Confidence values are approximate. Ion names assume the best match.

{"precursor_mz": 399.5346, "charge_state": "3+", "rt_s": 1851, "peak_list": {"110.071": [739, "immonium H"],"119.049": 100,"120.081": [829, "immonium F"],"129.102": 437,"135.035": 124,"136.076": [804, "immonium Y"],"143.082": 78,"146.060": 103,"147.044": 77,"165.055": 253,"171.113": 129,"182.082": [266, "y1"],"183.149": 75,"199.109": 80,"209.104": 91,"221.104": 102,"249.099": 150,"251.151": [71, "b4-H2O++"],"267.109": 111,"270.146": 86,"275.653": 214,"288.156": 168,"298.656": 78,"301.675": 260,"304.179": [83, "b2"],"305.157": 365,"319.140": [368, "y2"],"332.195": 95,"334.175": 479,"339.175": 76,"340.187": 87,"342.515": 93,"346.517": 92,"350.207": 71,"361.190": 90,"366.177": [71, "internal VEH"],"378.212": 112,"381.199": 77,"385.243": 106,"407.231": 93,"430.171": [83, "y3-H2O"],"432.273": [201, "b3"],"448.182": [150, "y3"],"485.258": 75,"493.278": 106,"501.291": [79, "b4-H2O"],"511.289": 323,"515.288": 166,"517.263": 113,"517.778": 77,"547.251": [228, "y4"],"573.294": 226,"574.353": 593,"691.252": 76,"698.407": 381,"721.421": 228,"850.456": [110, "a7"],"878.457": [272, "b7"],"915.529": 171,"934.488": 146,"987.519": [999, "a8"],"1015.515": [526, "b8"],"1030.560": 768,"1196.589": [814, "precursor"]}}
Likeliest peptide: FRKSMVEHY
Chance of being right: 99%
PTMs: none
Precursor error: +1.0 ppm
Bonds covered: 6 of 8
Protein: Ras-related protein Rab-33A (RAB33A, Q14088)
Residues: 98-106
Taxon: Homo sapiens
Observed mass: 1195.582 Da

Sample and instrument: The sample was sourced from Homo sapiens. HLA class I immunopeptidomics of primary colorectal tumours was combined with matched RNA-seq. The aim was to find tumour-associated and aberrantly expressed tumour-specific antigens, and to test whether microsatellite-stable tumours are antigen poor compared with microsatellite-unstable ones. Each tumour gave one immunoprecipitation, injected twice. The sample: material: primary tumor tissue (colon); clinical group: colorectal adenocarcinoma; extract: HLA class I peptides (W6/32 immunoprecipitation). Digestion protocol: none (no protease). Run on Orbitrap Ascend.